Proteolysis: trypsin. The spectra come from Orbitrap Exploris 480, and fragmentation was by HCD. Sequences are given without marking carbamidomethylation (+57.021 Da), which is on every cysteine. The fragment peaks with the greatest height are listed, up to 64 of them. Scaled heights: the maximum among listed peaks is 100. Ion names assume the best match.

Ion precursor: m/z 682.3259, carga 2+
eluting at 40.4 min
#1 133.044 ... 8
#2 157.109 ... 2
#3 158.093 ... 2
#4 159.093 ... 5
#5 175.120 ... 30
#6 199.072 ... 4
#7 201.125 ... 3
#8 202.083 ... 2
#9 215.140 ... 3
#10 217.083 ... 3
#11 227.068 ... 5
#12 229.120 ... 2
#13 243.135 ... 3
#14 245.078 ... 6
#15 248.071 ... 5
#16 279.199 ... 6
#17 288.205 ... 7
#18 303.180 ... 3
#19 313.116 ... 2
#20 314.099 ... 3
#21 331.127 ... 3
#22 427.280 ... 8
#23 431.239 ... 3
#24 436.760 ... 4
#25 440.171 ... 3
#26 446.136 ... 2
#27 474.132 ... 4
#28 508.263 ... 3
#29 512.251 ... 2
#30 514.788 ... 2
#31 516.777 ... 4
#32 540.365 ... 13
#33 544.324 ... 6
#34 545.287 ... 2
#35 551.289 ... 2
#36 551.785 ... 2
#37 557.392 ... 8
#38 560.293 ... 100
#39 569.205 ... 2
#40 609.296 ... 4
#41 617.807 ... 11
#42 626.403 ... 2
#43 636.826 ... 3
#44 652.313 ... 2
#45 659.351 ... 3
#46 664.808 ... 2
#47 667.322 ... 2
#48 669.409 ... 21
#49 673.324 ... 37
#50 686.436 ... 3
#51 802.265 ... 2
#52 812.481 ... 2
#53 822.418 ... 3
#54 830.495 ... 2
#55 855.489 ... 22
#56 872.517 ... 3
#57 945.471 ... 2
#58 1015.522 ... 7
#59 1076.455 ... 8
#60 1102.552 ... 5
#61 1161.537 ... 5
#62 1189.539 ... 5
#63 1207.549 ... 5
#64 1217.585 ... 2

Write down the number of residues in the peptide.
10 amino acid residues.

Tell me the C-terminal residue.
Arginine (R).

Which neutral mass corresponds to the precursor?
The calculation (m/z − 1.00728) × 2 returns 1362.637 Da.

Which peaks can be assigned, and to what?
[(175.120, "y1+"), (288.205, "y2+"), (557.392, "y4+"), (686.436, "y5+"), (872.517, "y6+"), (436.760, "y6++"), (516.777, "y7++"), (560.293, "y8++"), (617.807, "y9++"), (245.078, "b2+"), (1076.455, "b8+"), (1189.539, "b9+"), (157.109, "y1-H2O+"), (158.093, "y1-NH3+"), (427.280, "y3-NH3+"), (540.365, "y4-NH3+"), (669.409, "y5-NH3+"), (855.489, "y6-NH3+"), (1015.522, "y7-NH3+"), (508.263, "y7-NH3++"), (1102.552, "y8-NH3+"), (551.289, "y8-H2O++"), (551.785, "y8-NH3++"), (1217.585, "y9-NH3+"), (609.296, "y9-NH3++"), (227.068, "b2-H2O+"), (314.099, "b3-H2O+"), (474.132, "b4-H2O+"), (217.083, "a2+"), (1161.537, "a9+"), (673.324, "parent-H2O++"), (215.140, "internal EL-CO"), (243.135, "internal EL"), (248.071, "internal SC"), (133.044, "Imm-C(cam)"), (159.093, "Imm-W")]

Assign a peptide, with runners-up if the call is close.
1. EDSCWELRLR	99%

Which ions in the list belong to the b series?
b2, b8 and b9.